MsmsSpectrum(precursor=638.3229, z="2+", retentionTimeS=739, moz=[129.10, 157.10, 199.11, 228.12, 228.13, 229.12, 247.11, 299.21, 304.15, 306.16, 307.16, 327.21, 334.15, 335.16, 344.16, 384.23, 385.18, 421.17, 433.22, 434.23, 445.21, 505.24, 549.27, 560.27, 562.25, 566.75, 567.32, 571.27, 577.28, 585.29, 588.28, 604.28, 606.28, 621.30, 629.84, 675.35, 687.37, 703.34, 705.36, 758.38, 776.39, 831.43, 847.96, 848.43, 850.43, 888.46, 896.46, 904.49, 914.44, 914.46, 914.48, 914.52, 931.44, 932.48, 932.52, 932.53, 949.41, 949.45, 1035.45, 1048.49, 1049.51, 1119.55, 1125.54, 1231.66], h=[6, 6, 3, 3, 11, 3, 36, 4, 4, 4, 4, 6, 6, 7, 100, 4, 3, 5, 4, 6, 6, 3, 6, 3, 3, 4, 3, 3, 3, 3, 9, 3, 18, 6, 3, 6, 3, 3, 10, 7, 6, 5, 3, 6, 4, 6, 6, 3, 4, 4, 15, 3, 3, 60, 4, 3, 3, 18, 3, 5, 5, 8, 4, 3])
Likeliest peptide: GVAVGKDGFTPPM (prob. 99%)
PTMs: none
Elemental formula: C57H90N14O17S
Share of listed intensity explained: 58%
Bond coverage: 7 of 12
Order taken from the database: G1-V2, K6-F9, P12-M13
Identified fragments: 129.10 -> a2, 157.10 -> b2, 199.11 -> internal TP, 228.13 -> b3, 247.11 -> y2, 299.21 -> a4, 327.21 -> b4, 344.16 -> y3, 384.23 -> b5, 445.21 -> y4, 560.27 -> y11++, 831.43 -> b9, 914.48 -> b10-H2O, 931.44 -> y9-H2O, 932.48 -> b10, 949.45 -> y9, 1119.55 -> y11

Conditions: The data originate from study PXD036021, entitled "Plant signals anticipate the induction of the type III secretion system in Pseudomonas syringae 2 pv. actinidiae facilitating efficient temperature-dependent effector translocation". organism=Pseudomonas syringae. Protease used: trypsin. MS instrument: TripleTOF 5600.